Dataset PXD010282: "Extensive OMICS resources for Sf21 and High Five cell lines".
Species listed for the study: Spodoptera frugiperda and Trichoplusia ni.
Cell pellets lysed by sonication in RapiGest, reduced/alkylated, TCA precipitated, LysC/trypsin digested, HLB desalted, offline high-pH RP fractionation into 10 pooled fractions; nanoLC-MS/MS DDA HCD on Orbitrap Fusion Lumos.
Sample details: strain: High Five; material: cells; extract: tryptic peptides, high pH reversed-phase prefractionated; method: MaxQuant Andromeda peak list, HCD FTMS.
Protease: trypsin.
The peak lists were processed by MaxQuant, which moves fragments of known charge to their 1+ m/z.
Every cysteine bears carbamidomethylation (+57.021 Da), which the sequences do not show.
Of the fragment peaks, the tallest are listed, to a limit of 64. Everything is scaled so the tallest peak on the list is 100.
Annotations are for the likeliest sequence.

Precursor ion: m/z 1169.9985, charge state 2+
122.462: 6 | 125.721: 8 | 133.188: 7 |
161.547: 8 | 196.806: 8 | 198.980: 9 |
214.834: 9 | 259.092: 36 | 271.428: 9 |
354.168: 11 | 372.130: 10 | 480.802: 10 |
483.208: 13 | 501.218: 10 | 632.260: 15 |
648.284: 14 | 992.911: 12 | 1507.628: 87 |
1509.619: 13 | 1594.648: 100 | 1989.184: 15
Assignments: y6 (648.284), y14 (1507.628), y15 (1594.648), b4 (501.218), b5 (632.260), b3-18 (354.168), b4-18 (483.208), EE internal (259.092)
Call: EIEEMLSPENDSSVMSDDSPK
Confidence in the match: 0.90
Mass error: -0.2 ppm | Explained intensity: 70% | Cleavages seen: 5 of 20 | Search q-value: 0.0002 | Protein: Nesprin-1-like isoform X1 (LOC113497210, A0A7E5VVT2) | Residues: 10998-11018 | Order taken from the database: E1-E4, P8-M15, S16-K21